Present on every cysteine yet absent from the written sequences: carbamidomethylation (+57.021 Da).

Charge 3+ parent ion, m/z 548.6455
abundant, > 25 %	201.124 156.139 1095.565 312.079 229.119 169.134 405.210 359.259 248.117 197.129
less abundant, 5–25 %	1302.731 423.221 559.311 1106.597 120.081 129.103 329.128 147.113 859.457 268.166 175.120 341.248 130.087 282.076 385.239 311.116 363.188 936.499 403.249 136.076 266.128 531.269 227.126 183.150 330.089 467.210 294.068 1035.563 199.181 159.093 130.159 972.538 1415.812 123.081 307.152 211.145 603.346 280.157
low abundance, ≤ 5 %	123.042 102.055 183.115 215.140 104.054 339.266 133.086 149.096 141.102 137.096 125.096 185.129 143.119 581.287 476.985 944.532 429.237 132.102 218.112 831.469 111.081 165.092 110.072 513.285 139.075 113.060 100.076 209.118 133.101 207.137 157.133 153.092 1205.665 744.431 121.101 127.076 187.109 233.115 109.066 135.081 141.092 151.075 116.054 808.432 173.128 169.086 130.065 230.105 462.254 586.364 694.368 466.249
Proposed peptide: DLLPVAVEILPVSEK and a sodium ion in place of a proton (+21.982 Da), position not fixed by the fragments - probable, 90%
Source protein: Helicase SRCAP (SRCAP, Q6ZRS2)
Organism: Homo sapiens
Assigned peaks: 102.055 (E immonium), 129.103 (y1-18), 130.087 (y1-17), 147.113 (y1), 201.124 (a2), 229.119 (b2), 268.166 (int(PVA)), 280.157 (y5^2+), 363.188 (y3), 462.254 (y4), 559.311 (y5), 603.346 (y11^2+), 859.457 (b8), 936.499 (y8), 972.538 (b9), 1035.563 (y9), 1106.597 (y10), 1205.665 (y11), 1302.731 (y12), 1415.812 (y13)

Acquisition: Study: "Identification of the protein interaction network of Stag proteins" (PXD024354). The biological source of the sample is Homo sapiens. Sample details: strain: HCT116 RAD21-mAID-mClover OsTIR1; material: chromatin-bound protein immunoprecipitate. Digestion protease: trypsin. The spectra were recorded on Q Exactive. Fragment m/z values are singly charged equivalents where a charge could be assigned, and as recorded otherwise.